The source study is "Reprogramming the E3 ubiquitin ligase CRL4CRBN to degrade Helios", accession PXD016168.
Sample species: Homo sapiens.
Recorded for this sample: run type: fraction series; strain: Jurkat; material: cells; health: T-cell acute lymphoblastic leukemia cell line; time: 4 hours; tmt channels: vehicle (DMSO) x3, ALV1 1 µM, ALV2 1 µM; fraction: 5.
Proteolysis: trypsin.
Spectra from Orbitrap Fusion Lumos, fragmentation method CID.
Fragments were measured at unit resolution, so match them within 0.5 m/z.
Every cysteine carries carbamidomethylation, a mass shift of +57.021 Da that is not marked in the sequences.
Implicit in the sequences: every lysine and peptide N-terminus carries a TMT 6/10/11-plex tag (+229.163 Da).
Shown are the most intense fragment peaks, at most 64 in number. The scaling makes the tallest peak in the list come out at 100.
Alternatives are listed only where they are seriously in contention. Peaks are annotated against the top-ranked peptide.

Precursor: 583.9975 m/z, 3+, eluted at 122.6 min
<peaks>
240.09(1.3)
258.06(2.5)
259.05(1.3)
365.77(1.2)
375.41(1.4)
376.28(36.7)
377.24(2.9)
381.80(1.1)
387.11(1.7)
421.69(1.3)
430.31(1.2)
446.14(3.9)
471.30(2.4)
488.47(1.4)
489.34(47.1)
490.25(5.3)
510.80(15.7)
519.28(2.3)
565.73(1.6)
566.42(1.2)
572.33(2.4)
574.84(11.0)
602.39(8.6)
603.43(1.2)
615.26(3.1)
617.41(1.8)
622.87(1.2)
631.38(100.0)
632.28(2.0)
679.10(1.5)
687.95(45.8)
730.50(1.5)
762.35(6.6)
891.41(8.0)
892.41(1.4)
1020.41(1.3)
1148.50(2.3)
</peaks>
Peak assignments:
376.28 → y1
377.24 → y1 M+1
446.14 → b6 2+
471.30 → y2-H2O
489.34 → y2
490.25 → y2 M+1
510.80 → b7 2+
574.84 → b8 2+
602.39 → y3
603.43 → y3 M+1
615.26 → b4
631.38 → b9 2+
687.95 → b10 2+
730.50 → y4
762.35 → b5
891.41 → b6
892.41 → b6 M+1
1020.41 → b7
1148.50 → b8
Putative IDs:
#1 EANAFEEQLLK (confidence 0.99)
Chemical formula: C73[13C]8H130N16[15N]2O24; Monoisotopic mass: 1748.9714 Da; Source protein: Mitotic checkpoint serine/threonine-protein kinase BUB1 (BUB1, O43683); Species: Homo sapiens; Neutral mass: 1748.971 Da